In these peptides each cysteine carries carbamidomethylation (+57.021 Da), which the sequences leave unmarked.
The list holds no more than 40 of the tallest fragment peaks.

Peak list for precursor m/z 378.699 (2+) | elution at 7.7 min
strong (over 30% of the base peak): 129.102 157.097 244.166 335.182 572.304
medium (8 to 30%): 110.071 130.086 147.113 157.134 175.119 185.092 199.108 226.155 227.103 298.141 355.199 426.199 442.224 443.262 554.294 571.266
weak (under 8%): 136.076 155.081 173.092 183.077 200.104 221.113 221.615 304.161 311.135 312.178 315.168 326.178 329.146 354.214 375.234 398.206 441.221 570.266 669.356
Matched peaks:
y1 +K	147.113
y2 +P	244.166
y4 +AQ	443.262
y5 +E	572.304
y6 +P	669.356
y6²⁺	335.182
b2 +SP	185.092
y1-H2O	129.102
y1-NH3	130.086
y2-H2O	226.155
y3-H2O	354.214
y3-NH3	355.199
y5-H2O	554.294
y6-H2O²⁺	326.178
a2	157.097
int PE-CO	199.108
int AQ	200.104
int PE	227.103
int PEA	298.141
int EAQ-H2O	311.135
int EAQ	329.146
int PEAQ	426.199
Top candidate: SPEAQPK
Estimated confidence: high, 95%
Competing matches: -
PTMs: none; Chemical formula: C32H53N9O12; Monoisotopic mass: 755.3814 Da; Bond coverage: 5 of 6; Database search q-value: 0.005; Precursor neutral mass: 755.383 Da; Order taken from the database: A4-Q5

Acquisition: Sample source (organism): Homo sapiens. Digestion was done with trypsin. Note that the data were acquired on Orbitrap Fusion Lumos with HCD fragmentation.